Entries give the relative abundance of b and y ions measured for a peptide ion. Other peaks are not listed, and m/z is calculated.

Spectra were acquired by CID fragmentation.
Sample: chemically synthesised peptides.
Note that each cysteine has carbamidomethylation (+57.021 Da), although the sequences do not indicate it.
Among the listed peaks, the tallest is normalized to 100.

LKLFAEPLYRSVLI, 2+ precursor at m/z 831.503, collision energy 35
pk 242.186 2 "b_2+"
pk 245.186 1 "y_2+"
pk 344.254 1 "y_3+"
pk 355.270 5 "b_3+"
pk 400.239 1 "b_7++"
pk 431.286 1 "y_4+"
pk 432.271 1 "y_7++"
pk 502.339 6 "b_4+"
pk 538.313 1 "b_9++"
pk 545.319 1 "y_9++"
pk 573.376 9 "b_5+"
pk 580.837 1 "y_10++"
pk 587.388 10 "y_5+"
pk 616.364 3 "b_10++"
pk 654.372 1 "y_11++"
pk 659.880 3 "b_11++"
pk 702.419 37 "b_6+"
pk 709.414 64 "b_12++"
pk 710.914 1 "y_12++"
pk 750.451 6 "y_6+"
pk 765.956 88 "b_13++"
pk 774.961 15 "y_13++"
pk 799.471 3 "b_7+"
pk 863.535 2 "y_7+"
pk 912.555 3 "b_8+"
pk 960.588 100 "y_8+"
pk 1075.619 7 "b_9+"
pk 1089.630 32 "y_9+"
pk 1160.667 33 "y_10+"
pk 1231.720 2 "b_10+"
pk 1307.736 29 "y_11+"
pk 1318.752 1 "b_11+"
pk 1417.820 6 "b_12+"
pk 1420.820 29 "y_12+"
pk 1530.904 1 "b_13+"
pk 1548.915 1 "y_13+"

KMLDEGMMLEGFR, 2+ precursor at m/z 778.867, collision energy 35
pk 260.143 4 "b_2+"
pk 322.187 3 "y_2+"
pk 373.227 12 "b_3+"
pk 379.209 26 "y_3+"
pk 403.183 3 "b_7++"
pk 442.212 4 "y_7++"
pk 468.703 2 "b_8++"
pk 488.254 38 "b_4+"
pk 508.251 19 "y_4+"
pk 525.245 1 "b_9++"
pk 535.244 1 "y_9++"
pk 589.766 3 "b_10++"
pk 617.296 17 "b_5+"
pk 618.277 7 "b_11++"
pk 621.336 29 "y_5+"
pk 649.299 4 "y_11++"
pk 674.318 7 "b_6+"
pk 691.811 3 "b_12++"
pk 714.820 13 "y_12++"
pk 752.376 44 "y_6+"
pk 805.358 14 "b_7+"
pk 883.416 16 "y_7+"
pk 936.399 9 "b_8+"
pk 940.438 80 "y_8+"
pk 1049.483 15 "b_9+"
pk 1069.480 100 "y_9+"
pk 1178.525 28 "b_10+"
pk 1184.507 62 "y_10+"
pk 1235.547 11 "b_11+"
pk 1297.592 70 "y_11+"
pk 1382.615 12 "b_12+"
pk 1428.632 59 "y_12+"

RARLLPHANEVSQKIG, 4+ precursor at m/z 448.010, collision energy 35
pk 159.113 1 "y_3++"
pk 166.448 1 "b_4+++"
pk 189.123 5 "y_2+"
pk 192.627 1 "b_3++"
pk 204.143 1 "b_5+++"
pk 223.142 1 "y_4++"
pk 228.146 1 "b_2+"
pk 236.494 1 "b_6+++"
pk 249.169 1 "b_4++"
pk 266.658 2 "y_5++"
pk 282.180 7 "b_7+++"
pk 305.711 6 "b_5++"
pk 305.859 6 "b_8+++"
pk 316.192 4 "y_6++"
pk 317.218 4 "y_3+"
pk 343.874 39 "b_9+++"
pk 354.237 2 "b_6++"
pk 361.524 2 "y_10+++"
pk 384.247 2 "b_3+"
pk 386.888 100 "b_10+++"
pk 419.911 28 "b_11+++"
pk 422.767 53 "b_7++"
pk 437.735 4 "y_8++"
pk 448.921 1 "b_12+++"
pk 458.285 14 "b_8++"
pk 469.265 1 "y_13+++"
pk 473.254 3 "y_9++"
pk 491.608 5 "b_13+++"
pk 497.331 2 "b_4+"
pk 515.307 11 "b_9++"
pk 521.298 1 "y_14+++"
pk 532.309 50 "y_5+"
pk 534.306 14 "b_14+++"
pk 541.783 2 "y_10++"
pk 544.978 1 "y_15+++"
pk 572.001 29 "b_15+++"
pk 579.828 44 "b_10++"
pk 590.309 2 "y_11++"
pk 610.415 1 "b_5+"
pk 629.362 11 "b_11++"
pk 631.377 12 "y_6+"
pk 672.878 6 "b_12++"
pk 703.394 1 "y_13++"
pk 707.468 1 "b_6+"
pk 736.908 24 "b_13++"
pk 760.420 3 "y_7+"
pk 781.444 1 "y_14++"
pk 800.955 1 "b_14++"
pk 844.526 1 "b_7+"
pk 857.497 1 "b_15++"
pk 874.463 1 "y_8+"
pk 945.500 1 "y_9+"

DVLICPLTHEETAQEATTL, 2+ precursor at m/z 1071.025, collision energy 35
pk 328.187 5 "b_3+"
pk 334.197 2 "y_3+"
pk 405.234 3 "y_4+"
pk 441.271 6 "b_4+"
pk 525.276 1 "b_9++"
pk 534.277 11 "y_5+"
pk 589.797 1 "b_10++"
pk 601.301 6 "b_5+"
pk 615.286 1 "y_11++"
pk 654.319 1 "b_11++"
pk 662.336 27 "y_6+"
pk 698.354 3 "b_6+"
pk 704.842 1 "b_12++"
pk 722.352 1 "y_13++"
pk 733.373 9 "y_7+"
pk 740.361 6 "b_13++"
pk 770.878 2 "y_14++"
pk 804.390 15 "b_14++"
pk 811.438 7 "b_7+"
pk 834.420 11 "y_8+"
pk 850.893 9 "y_15++"
pk 868.912 47 "b_15++"
pk 904.430 80 "b_16++"
pk 907.435 8 "y_16++"
pk 912.486 5 "b_8+"
pk 954.954 100 "b_17++"
pk 963.463 4 "y_9+"
pk 963.977 4 "y_17++"
pk 1005.478 70 "b_18++"
pk 1013.512 6 "y_18++"
pk 1049.545 5 "b_9+"
pk 1092.505 1 "y_10+"
pk 1178.587 4 "b_10+"
pk 1229.564 7 "y_11+"
pk 1307.630 37 "b_11+"
pk 1330.612 3 "y_12+"
pk 1408.678 22 "b_12+"
pk 1443.696 1 "y_13+"
pk 1479.715 61 "b_13+"
pk 1540.749 10 "y_14+"
pk 1607.773 36 "b_14+"
pk 1700.780 7 "y_15+"
pk 1736.816 18 "b_15+"
pk 1807.853 11 "b_16+"
pk 1813.864 1 "y_16+"
pk 1908.901 1 "b_17+"

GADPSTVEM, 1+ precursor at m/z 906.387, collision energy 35
pk 279.101 1 "y_2+"
pk 341.146 1 "b_4+"
pk 378.169 1 "y_3+"
pk 428.178 1 "b_5+"
pk 479.217 1 "y_4+"
pk 529.225 8 "b_6+"
pk 566.249 1 "y_5+"
pk 628.294 100 "b_7+"
pk 663.302 32 "y_6+"
pk 757.336 55 "b_8+"
pk 778.329 8 "y_7+"
pk 849.366 1 "y_8+"

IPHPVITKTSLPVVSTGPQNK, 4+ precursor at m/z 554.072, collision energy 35
pk 195.111 1 "y_3++"
pk 211.144 2 "b_2+"
pk 223.132 1 "b_4++"
pk 243.637 2 "y_4++"
pk 261.156 2 "y_2+"
pk 272.148 3 "y_5++"
pk 296.188 1 "b_8+++"
pk 322.672 5 "y_6++"
pk 329.208 1 "b_6++"
pk 348.203 5 "b_3+"
pk 366.188 21 "y_7++"
pk 379.732 2 "b_7++"
pk 389.214 2 "y_3+"
pk 396.576 1 "b_11+++"
pk 415.722 13 "y_8++"
pk 428.927 25 "b_12+++"
pk 445.256 2 "b_4+"
pk 461.950 11 "b_13+++"
pk 465.256 2 "y_9++"
pk 486.267 45 "y_4+"
pk 494.303 5 "b_9++"
pk 494.973 71 "b_14+++"
pk 513.783 4 "y_10++"
pk 519.626 5 "y_15+++"
pk 523.984 26 "b_15+++"
pk 543.289 39 "y_5+"
pk 544.324 13 "b_5+"
pk 570.325 1 "y_11++"
pk 576.673 11 "b_17+++"
pk 590.344 1 "y_17+++"
pk 594.361 11 "b_11++"
pk 609.024 3 "b_18+++"
pk 613.841 2 "y_12++"
pk 622.695 3 "y_18+++"
pk 642.887 3 "b_12++"
pk 644.336 16 "y_6+"
pk 657.408 7 "b_6+"
pk 668.381 6 "y_19+++"
pk 692.422 100 "b_13++"
pk 728.412 2 "y_14++"
pk 731.368 26 "y_7+"
pk 741.956 56 "b_14++"
pk 758.456 2 "b_7+"
pk 785.472 7 "b_15++"
pk 830.437 6 "y_8+"
pk 835.478 1 "y_16++"
pk 835.996 4 "b_16++"
pk 864.506 4 "b_17++"
pk 885.012 1 "y_17++"
pk 886.551 1 "b_8+"
pk 913.033 1 "b_18++"
pk 929.505 1 "y_9+"
pk 933.538 1 "y_18++"
pk 977.062 1 "b_19++"
pk 987.599 1 "b_9+"
pk 1026.558 1 "y_10+"
pk 1050.594 1 "y_20++"
pk 1284.767 1 "b_12+"

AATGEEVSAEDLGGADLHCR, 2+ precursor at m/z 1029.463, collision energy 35
pk 301.151 1 "b_4+"
pk 335.150 8 "y_2+"
pk 430.193 1 "b_5+"
pk 472.209 16 "y_3+"
pk 557.259 2 "y_10++"
pk 559.236 7 "b_6+"
pk 585.293 52 "y_4+"
pk 621.780 2 "y_11++"
pk 657.299 1 "y_12++"
pk 658.304 12 "b_7+"
pk 700.320 25 "y_5+"
pk 745.336 8 "b_8+"
pk 750.349 5 "y_14++"
pk 771.357 12 "y_6+"
pk 814.870 9 "y_15++"
pk 816.373 6 "b_9+"
pk 828.378 37 "y_7+"
pk 879.392 4 "y_16++"
pk 885.400 83 "y_8+"
pk 907.902 22 "y_17++"
pk 942.407 1 "b_19++"
pk 945.416 8 "b_10+"
pk 958.426 34 "y_18++"
pk 993.945 5 "y_19++"
pk 998.484 100 "y_9+"
pk 1060.443 20 "b_11+"
pk 1113.511 49 "y_10+"
pk 1173.527 15 "b_12+"
pk 1230.548 7 "b_13+"
pk 1242.553 39 "y_11+"
pk 1287.570 3 "b_14+"
pk 1313.590 39 "y_12+"
pk 1358.607 6 "b_15+"
pk 1400.622 94 "y_13+"
pk 1473.634 16 "b_16+"
pk 1499.691 24 "y_14+"
pk 1586.718 4 "b_17+"
pk 1628.733 7 "y_15+"
pk 1723.777 12 "b_18+"
pk 1757.776 1 "y_16+"
pk 1814.797 1 "y_17+"
pk 1883.808 4 "b_19+"
pk 1915.845 1 "y_18+"

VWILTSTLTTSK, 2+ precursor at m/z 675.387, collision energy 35
pk 234.145 3 "y_2+"
pk 286.155 65 "b_2+"
pk 325.690 1 "y_6++"
pk 335.193 13 "y_3+"
pk 369.206 1 "y_7++"
pk 399.239 49 "b_3+"
pk 419.729 1 "y_8++"
pk 436.240 34 "y_4+"
pk 476.271 1 "y_9++"
pk 512.323 26 "b_4+"
pk 532.814 2 "y_10++"
pk 549.324 13 "y_5+"
pk 613.371 19 "b_5+"
pk 625.853 7 "y_11++"
pk 650.372 19 "y_6+"
pk 700.403 6 "b_6+"
pk 737.404 47 "y_7+"
pk 801.451 3 "b_7+"
pk 838.452 81 "y_8+"
pk 914.535 12 "b_8+"
pk 951.536 79 "y_9+"
pk 1015.582 6 "b_9+"
pk 1064.620 100 "y_10+"
pk 1116.630 1 "b_10+"
pk 1203.662 1 "b_11+"
pk 1250.699 1 "y_11+"

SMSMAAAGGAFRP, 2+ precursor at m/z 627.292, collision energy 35
pk 219.080 1 "b_2+"
pk 272.172 4 "y_2+"
pk 306.112 1 "b_3+"
pk 409.219 1 "y_9++"
pk 419.240 5 "y_3+"
pk 437.152 1 "b_4+"
pk 474.740 1 "y_10++"
pk 490.277 4 "y_4+"
pk 508.189 1 "b_5+"
pk 518.256 1 "y_11++"
pk 547.299 5 "y_5+"
pk 569.760 100 "b_12++"
pk 579.227 3 "b_6+"
pk 583.776 1 "y_12++"
pk 604.320 11 "y_6+"
pk 650.264 4 "b_7+"
pk 675.357 6 "y_7+"
pk 707.285 3 "b_8+"
pk 746.394 5 "y_8+"
pk 764.307 1 "b_9+"
pk 817.432 4 "y_9+"
pk 835.344 3 "b_10+"
pk 948.472 1 "y_10+"
pk 982.412 5 "b_11+"
pk 1035.504 1 "y_11+"
pk 1138.513 21 "b_12+"

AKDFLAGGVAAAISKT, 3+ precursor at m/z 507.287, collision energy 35
pk 200.139 1 "b_2+"
pk 224.642 1 "y_4++"
pk 248.160 1 "y_2+"
pk 260.160 1 "y_5++"
pk 288.163 1 "b_5++"
pk 295.679 1 "y_6++"
pk 315.166 1 "b_3+"
pk 323.682 1 "b_6++"
pk 331.198 1 "y_7++"
pk 335.193 1 "y_3+"
pk 352.192 1 "b_7++"
pk 380.703 1 "b_8++"
pk 380.732 1 "y_8++"
pk 409.243 1 "y_9++"
pk 430.237 9 "b_9++"
pk 448.277 1 "y_4+"
pk 465.756 5 "b_10++"
pk 473.272 1 "y_11++"
pk 501.274 8 "b_11++"
pk 519.314 1 "y_5+"
pk 529.814 1 "y_12++"
pk 536.793 2 "b_12++"
pk 575.319 1 "b_5+"
pk 590.351 1 "y_6+"
pk 593.335 4 "b_13++"
pk 603.348 1 "y_13++"
pk 636.851 4 "b_14++"
pk 646.356 2 "b_6+"
pk 661.388 1 "y_7+"
pk 700.898 100 "b_15++"
pk 703.377 1 "b_7+"
pk 760.399 1 "b_8+"
pk 760.456 1 "y_8+"
pk 817.478 1 "y_9+"
pk 859.467 2 "b_9+"
pk 874.499 1 "y_10+"
pk 930.504 1 "b_10+"
pk 945.536 1 "y_11+"
pk 1001.541 1 "b_11+"
pk 1058.620 1 "y_12+"
pk 1072.579 1 "b_12+"
pk 1185.663 1 "b_13+"
pk 1272.695 1 "b_14+"

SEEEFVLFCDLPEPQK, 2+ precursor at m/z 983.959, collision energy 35
pk 275.171 1 "y_2+"
pk 346.124 3 "b_3+"
pk 372.224 40 "y_3+"
pk 475.167 4 "b_4+"
pk 501.267 3 "y_4+"
pk 598.320 100 "y_5+"
pk 622.235 7 "b_5+"
pk 673.345 1 "y_11++"
pk 711.404 22 "y_6+"
pk 721.304 22 "b_6+"
pk 746.879 1 "y_12++"
pk 811.400 1 "y_13++"
pk 826.430 19 "y_7+"
pk 834.388 28 "b_7+"
pk 875.921 3 "y_14++"
pk 940.443 1 "y_15++"
pk 981.456 1 "b_8+"
pk 986.461 1 "y_8+"
pk 1133.530 82 "y_9+"
pk 1141.487 10 "b_9+"
pk 1246.614 76 "y_10+"
pk 1256.514 13 "b_10+"
pk 1345.682 21 "y_11+"
pk 1369.598 72 "b_11+"
pk 1466.651 3 "b_12+"
pk 1492.750 7 "y_12+"
pk 1595.693 38 "b_13+"
pk 1621.793 2 "y_13+"
pk 1692.746 1 "b_14+"
pk 1750.836 1 "y_14+"
pk 1820.805 8 "b_15+"

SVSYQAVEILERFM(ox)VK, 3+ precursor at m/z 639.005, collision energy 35
pk 187.108 11 "b_2+"
pk 197.112 1 "y_3++"
pk 246.181 1 "y_2+"
pk 270.646 1 "y_4++"
pk 274.140 7 "b_3+"
pk 348.697 2 "y_5++"
pk 393.217 2 "y_3+"
pk 413.218 4 "y_6++"
pk 437.203 2 "b_4+"
pk 469.760 5 "y_7++"
pk 526.302 10 "y_8++"
pk 540.285 3 "y_4+"
pk 565.262 12 "b_5+"
pk 590.823 13 "y_9++"
pk 636.299 1 "b_6+"
pk 640.358 1 "y_10++"
pk 675.876 57 "y_11++"
pk 688.364 4 "b_12++"
pk 696.386 4 "y_5+"
pk 735.367 3 "b_7+"
pk 739.905 87 "y_12++"
pk 821.437 100 "y_13++"
pk 825.429 3 "y_6+"
pk 884.951 5 "b_15++"
pk 914.487 6 "y_15++"
pk 938.513 1 "y_7+"
pk 977.494 2 "b_9+"
pk 1051.597 1 "y_8+"
pk 1090.578 1 "b_10+"
pk 1180.639 1 "y_9+"
pk 1219.620 1 "b_11+"
pk 1279.708 1 "y_10+"
pk 1641.867 1 "y_13+"